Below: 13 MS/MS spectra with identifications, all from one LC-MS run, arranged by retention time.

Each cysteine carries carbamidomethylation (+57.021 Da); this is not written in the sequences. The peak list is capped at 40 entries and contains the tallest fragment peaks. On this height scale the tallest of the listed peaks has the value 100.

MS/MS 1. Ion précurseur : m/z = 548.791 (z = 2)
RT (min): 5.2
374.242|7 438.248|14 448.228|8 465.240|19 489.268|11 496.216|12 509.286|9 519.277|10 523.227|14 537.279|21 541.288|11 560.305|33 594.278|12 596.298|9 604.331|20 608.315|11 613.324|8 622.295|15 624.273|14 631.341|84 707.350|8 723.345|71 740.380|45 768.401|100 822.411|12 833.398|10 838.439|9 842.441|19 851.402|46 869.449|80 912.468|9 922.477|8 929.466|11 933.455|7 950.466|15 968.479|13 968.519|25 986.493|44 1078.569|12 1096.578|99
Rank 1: GAVTHAADQVK - near certain
Backbone bonds with an ion: 9 of 10
Peak labels:
768.401 y_7
1096.578 parent
631.341 y_6
869.449 y_8
723.345 b_8
851.402 b_9
560.305 y_5
968.519 y_9
537.279 b_6
950.466 b_10
489.268 y_4
608.315 b_7
833.398 b_9-H2O
509.286 a_6
448.228 b_5-H2O
922.477 a_10
374.242 y_3

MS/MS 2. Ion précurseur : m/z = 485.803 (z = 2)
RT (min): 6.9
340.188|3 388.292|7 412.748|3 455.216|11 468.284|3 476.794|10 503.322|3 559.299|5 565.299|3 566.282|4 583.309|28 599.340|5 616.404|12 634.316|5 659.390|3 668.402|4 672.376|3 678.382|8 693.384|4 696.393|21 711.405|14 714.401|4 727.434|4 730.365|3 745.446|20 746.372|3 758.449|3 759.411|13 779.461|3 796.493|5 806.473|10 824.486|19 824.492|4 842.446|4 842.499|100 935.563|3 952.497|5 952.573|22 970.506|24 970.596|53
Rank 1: KPELDKLK - near certain
Backbone bonds with an ion: 7 of 7
Peak labels:
842.499 y_7
970.596 parent
583.309 b_5
696.393 internal PELDKL
745.446 y_6
824.486 b_7
711.405 b_6
616.404 y_5
455.216 internal PELD
476.794 parent-H2O^2+
806.473 b_7-H2O
388.292 y_3
796.493 a_7
727.434 y_6-H2O
566.282 b_5-NH3
565.299 b_5-H2O
412.748 b_7^2+
468.284 b_4
503.322 y_4
340.188 internal PEL

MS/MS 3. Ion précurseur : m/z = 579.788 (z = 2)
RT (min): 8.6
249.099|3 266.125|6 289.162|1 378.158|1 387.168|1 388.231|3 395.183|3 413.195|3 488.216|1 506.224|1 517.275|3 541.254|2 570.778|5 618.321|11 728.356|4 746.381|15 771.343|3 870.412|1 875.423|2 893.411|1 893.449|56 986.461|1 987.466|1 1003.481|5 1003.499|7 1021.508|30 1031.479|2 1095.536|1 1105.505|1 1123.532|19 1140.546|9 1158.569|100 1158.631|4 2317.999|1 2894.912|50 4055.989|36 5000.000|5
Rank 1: HQFQTEVNR - near certain
Backbone bonds with an ion: 7 of 8
Peak labels:
1158.569 parent
893.449 y_7
1021.508 y_8
746.381 y_6
618.321 y_5
1003.499 y_8-H2O
266.125 b_2
570.778 parent-H2O^2+
388.231 y_3
249.099 b_2-NH3
517.275 y_4
413.195 b_3
395.183 b_3-H2O
771.343 b_6
541.254 b_4
870.412 b_7
289.162 y_2
506.224 internal FQTE

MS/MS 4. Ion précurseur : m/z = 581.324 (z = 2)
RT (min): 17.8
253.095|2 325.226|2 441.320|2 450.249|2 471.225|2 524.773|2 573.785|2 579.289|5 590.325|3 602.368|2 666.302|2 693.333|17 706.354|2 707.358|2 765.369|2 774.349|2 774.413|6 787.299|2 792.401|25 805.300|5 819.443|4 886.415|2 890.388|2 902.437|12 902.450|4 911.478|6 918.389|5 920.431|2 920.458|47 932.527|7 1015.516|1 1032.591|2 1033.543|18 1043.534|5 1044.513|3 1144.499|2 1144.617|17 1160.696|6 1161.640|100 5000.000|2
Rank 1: KIQVNEQFR - near certain
Backbone bonds with an ion: 6 of 8
Peak labels:
1161.640 parent
920.458 y_7
792.401 y_6
1033.543 y_8
693.333 y_5
579.289 y_4
902.450 y_7-H2O
450.249 y_3

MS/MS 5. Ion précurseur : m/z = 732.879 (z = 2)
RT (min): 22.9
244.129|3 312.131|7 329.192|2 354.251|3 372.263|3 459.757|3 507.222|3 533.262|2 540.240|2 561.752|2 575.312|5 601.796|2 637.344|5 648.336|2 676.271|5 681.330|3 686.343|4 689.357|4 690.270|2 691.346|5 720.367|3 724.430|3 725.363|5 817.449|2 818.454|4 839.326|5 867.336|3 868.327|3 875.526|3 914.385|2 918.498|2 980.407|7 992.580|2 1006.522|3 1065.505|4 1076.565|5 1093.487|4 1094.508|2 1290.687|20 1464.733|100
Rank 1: SSHYDNYLLKPK - near certain
Backbone bonds with an ion: 7 of 11
Peak labels:
1290.687 y_10
980.407 b_8
312.131 b_3
637.344 y_10-NH3^2+
839.326 a_7
1093.487 b_9
1065.505 a_9
689.357 y_11^2+
867.336 b_7
372.263 y_3
875.526 y_7
354.251 y_3-H2O

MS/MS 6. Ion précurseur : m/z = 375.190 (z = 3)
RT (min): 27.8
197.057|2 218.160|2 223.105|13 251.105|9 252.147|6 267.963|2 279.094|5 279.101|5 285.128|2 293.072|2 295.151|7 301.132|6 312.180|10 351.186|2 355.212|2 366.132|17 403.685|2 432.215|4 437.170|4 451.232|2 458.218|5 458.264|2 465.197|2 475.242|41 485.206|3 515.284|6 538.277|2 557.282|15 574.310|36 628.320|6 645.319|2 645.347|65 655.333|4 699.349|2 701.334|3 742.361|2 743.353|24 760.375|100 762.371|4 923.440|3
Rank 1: LSYDAVYHR - near certain
Backbone bonds with an ion: 6 of 8
Peak labels:
760.375 y_6
645.347 y_5
475.242 y_3
574.310 y_4
743.353 y_6-NH3
366.132 internal SYD
557.282 y_4-NH3
312.180 y_2
251.105 internal SY
295.151 y_2-NH3
628.320 y_5-NH3
301.132 internal YH
458.218 y_3-NH3
437.170 internal SYDA
923.440 y_7
742.361 y_6-H2O

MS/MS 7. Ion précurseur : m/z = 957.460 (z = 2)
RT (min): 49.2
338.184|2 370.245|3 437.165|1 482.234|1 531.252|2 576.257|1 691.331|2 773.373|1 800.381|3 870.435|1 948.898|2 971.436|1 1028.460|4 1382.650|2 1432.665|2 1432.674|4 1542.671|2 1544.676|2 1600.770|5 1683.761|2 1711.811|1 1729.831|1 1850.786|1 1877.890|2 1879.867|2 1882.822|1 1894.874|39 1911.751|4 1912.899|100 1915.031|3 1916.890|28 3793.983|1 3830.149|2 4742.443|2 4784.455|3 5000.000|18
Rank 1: QGQPAPGHIGAGFWGDYR - very likely
Backbone bonds with an ion: 6 of 17
Peak labels:
1600.770 y_15
1432.674 y_13
1028.460 y_9
338.184 y_2
1711.811 y_16-NH3
971.436 y_8
482.234 b_5
773.373 b_8

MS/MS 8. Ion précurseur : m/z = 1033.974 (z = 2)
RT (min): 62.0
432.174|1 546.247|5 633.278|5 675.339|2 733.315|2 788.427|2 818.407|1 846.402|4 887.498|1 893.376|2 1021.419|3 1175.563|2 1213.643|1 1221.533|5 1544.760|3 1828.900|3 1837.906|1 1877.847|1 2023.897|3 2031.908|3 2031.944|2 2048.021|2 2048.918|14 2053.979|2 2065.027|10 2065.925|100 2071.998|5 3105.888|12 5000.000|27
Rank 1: STSCSPLISLECVSPCNR - very likely
Backbone bonds with an ion: 7 of 17
Peak labels:
633.278 y_5
1221.533 y_10
546.247 y_4
846.402 b_8
1544.760 y_13
1021.419 y_8
733.315 b_7
1175.563 b_11
818.407 a_8

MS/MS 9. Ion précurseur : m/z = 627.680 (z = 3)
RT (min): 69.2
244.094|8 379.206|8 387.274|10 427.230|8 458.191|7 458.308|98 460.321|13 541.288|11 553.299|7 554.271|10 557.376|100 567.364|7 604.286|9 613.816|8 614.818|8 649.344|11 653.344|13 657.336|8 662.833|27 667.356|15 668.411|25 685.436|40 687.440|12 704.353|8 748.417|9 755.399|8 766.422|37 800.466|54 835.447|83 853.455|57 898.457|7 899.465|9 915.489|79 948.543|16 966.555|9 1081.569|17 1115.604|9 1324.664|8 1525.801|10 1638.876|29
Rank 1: VPHFATLSIDDQVALVR - near certain
Backbone bonds with an ion: 9 of 16
Peak labels:
557.376 y_5
458.308 y_4
835.447 b_8-H2O
915.489 y_8
853.455 b_8
800.466 y_7
685.436 y_6
766.422 b_7
662.833 b_12^2+
668.411 y_6-NH3
1081.569 b_10
948.543 b_9-H2O
667.356 internal PHFATL
653.344 b_6
541.288 b_10^2+
387.274 y_3
554.271 internal PHFAT
748.417 b_7-H2O
966.555 b_9
1115.604 y_10
244.094 internal DQ
427.230 b_8^2+
1324.664 b_12
458.191 internal DDQV
898.457 y_8-NH3

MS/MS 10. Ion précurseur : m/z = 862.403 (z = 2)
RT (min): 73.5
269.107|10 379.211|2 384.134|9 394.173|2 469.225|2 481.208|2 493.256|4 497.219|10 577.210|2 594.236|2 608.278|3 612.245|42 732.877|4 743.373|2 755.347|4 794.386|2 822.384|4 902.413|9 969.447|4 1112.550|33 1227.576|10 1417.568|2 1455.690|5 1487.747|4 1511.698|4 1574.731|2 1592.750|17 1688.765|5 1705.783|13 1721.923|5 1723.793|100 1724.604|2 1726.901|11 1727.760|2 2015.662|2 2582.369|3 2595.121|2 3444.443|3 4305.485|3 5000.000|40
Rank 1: MHDLDPIFFDNGFR - near certain
Backbone bonds with an ion: 10 of 13
Peak labels:
1723.793 parent
612.245 b_5
1112.550 y_9
1592.750 y_13
269.107 b_2
1227.576 y_10
497.219 b_4
384.134 b_3
902.413 y_7
1455.690 y_12
493.256 y_4
822.384 b_7
755.347 y_6
969.447 b_8
608.278 y_5
1574.731 y_13-H2O
594.236 b_5-H2O
379.211 y_3
469.225 a_4
794.386 a_7

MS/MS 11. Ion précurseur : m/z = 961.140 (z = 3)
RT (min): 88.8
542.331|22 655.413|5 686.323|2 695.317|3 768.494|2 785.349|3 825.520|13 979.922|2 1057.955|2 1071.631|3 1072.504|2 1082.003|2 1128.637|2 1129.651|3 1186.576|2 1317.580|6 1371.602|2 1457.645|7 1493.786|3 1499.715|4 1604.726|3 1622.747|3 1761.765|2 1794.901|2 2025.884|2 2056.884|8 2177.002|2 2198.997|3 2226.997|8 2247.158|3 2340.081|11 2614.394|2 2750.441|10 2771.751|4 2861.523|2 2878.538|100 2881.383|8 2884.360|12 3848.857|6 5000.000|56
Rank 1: GLYHGVDNFANEASFMGM[+15.9949]VGLLPGLAGK - very likely
Backbone bonds with an ion: 9 of 27
Peak labels:
542.331 y_6
825.520 y_9
2340.081 b_22
2056.884 b_19
2226.997 b_21
1457.645 b_14-H2O
1317.580 b_12
655.413 y_7
1622.747 b_15
1493.786 y_15
1604.726 b_15-H2O
2198.997 a_21
1071.631 y_11
1371.602 b_13-NH3
1128.637 y_12
768.494 y_8

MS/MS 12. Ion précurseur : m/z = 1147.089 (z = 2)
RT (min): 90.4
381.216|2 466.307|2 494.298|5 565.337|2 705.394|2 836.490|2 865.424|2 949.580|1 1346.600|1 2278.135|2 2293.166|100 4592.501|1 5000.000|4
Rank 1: [-17.0265]-QGVLIASALICIQHTEATCPK - very likely
Backbone bonds with an ion: 5 of 20
Peak labels:
2293.166 parent
494.298 b_5
705.394 b_8-H2O
565.337 b_6
836.490 b_9
381.216 b_4
466.307 a_5
949.580 b_10

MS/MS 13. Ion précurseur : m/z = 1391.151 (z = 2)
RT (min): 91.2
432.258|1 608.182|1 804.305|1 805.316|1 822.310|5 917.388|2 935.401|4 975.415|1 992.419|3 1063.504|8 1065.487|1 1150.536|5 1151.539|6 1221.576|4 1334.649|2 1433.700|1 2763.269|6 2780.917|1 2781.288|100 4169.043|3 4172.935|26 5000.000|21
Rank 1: TIDDFDDIGPCVVLASPGMMQSGLSR - very likely
Backbone bonds with an ion: 8 of 25
Peak labels:
2781.288 parent
1063.504 y_10
1151.539 y_11 M+1
822.310 b_7
1150.536 y_11
1221.576 y_12
935.401 b_8
992.419 b_9
1334.649 y_13
917.388 b_8-H2O
432.258 y_4
804.305 b_7-H2O

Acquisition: The biological material was derived from Adineta vaga. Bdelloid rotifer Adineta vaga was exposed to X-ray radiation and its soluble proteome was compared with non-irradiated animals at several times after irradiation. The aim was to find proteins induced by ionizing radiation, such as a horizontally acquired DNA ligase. Recorded for this sample: material: whole animal soluble protein extract. The digestion used trypsin. Which instrument? timsTOF Pro.